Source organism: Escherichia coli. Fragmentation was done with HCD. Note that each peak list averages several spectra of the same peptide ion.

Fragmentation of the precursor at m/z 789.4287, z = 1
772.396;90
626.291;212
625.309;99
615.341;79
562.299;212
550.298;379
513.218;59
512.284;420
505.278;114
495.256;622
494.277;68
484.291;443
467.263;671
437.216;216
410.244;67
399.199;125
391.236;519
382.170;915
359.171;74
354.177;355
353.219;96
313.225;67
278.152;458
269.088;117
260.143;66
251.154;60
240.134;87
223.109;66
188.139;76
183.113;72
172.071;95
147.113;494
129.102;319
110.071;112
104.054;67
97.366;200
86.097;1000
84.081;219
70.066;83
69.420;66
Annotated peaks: 147.11 = y1 +K | 278.15 = y2 +M | 391.24 = y3 +L | 505.28 = y4 +N | 562.30 = y5 +G | 399.20 = b5 | 512.28 = b6 +L | 129.10 = y1-H2O | 260.14 = y2-H2O | 382.17 = b5-NH3 | 494.28 = b6-H2O | 495.26 = b6-NH3 | 625.31 = b7-H2O | 626.29 = b7-NH3 | 484.29 = a6 | 772.40 = p-NH3 | 172.07 = internal-GN | 359.17 = internal-NLM | 84.08 = imm. K-NH3 | 86.10 = imm. L/I | 104.05 = imm. M
Proposed sequence: GGLGNLMK
Estimated confidence: 99%
Mods: none; Formula: C33H60N10O10S; Calculated monoisotopic mass: 788.4215 Da; Intensity explained: 69%; Protein: Nucleoid-associated protein YbaB (ybaB, P0A8B5); Species: Escherichia coli; Order not fixed by the main ion series: G1-L3